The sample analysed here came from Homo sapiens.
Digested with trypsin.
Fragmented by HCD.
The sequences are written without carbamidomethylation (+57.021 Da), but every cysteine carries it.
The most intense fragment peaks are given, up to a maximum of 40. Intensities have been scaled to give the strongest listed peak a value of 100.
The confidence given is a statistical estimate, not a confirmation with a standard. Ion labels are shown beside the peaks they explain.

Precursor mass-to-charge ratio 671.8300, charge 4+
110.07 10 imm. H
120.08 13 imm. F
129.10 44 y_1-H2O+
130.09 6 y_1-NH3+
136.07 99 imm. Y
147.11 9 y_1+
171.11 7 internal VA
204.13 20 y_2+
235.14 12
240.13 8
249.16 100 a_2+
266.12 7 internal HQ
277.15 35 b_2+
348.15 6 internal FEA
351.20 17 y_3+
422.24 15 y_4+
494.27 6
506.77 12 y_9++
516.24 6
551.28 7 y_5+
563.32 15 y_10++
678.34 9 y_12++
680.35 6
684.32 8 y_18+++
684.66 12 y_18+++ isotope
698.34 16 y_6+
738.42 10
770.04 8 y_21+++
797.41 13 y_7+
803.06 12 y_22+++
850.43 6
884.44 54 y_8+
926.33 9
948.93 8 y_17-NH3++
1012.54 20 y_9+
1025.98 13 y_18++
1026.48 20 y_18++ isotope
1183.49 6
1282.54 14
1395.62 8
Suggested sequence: IYVASVHQDLSDDDIKSVFEAFGK isolated at M+1
Probability correct: 0.85
Lower-ranked matches: IYVASVHQ(+0.98)DLSDDDIKSVFEAFGK (0.05)
The extra dalton could be deamidation or an isotope peak.
PTMs: none
Chemical formula: C121H183N29O40
Monoisotopic mass: 2682.3177 Da
Explained intensity: 87%
From protein: Poly(U)-binding-splicing factor PUF60 (PUF60, Q9UHX1)
Residues: 228-251
Species: Homo sapiens
Order not shown by the fragments: I1-Y2, A4-V6, H7-D12